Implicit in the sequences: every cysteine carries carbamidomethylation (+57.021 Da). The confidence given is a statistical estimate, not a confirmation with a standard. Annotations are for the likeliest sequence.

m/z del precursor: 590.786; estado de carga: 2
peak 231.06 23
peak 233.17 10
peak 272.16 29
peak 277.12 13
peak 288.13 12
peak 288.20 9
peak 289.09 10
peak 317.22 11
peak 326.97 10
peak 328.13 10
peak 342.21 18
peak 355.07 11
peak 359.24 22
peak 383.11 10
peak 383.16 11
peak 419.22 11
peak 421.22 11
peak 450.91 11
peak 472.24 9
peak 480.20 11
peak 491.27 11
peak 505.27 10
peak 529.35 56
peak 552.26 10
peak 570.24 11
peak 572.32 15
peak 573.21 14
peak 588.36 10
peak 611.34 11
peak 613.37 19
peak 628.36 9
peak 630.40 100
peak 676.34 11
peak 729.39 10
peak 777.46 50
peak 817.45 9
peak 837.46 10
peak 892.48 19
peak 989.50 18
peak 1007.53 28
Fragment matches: 630.40 (y6); 529.35 (y5); 777.46 (y7); 1007.53 (y9); 359.24 (y3); 613.37 (y6-NH3); 892.48 (y8); 989.50 (y9-H2O); 342.21 (y3-NH3); 289.09 (b2)
Possible sequences: {"(+42.01)-MDDFTGLLAR": "99%"}
PTMs: acetylation on the N-terminus
Intensity explained: 49%
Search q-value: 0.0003
Observed mass: 1179.557 Da
Order not fixed by the main ion series: G6-L7, L8-R10

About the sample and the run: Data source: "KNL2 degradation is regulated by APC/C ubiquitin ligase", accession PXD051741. This one is from Arabidopsis thaliana. Experimental condition: extract: IgG bead affinity purification, in-gel tryptic digest. enzyme=trypsin. Data were collected on maXis.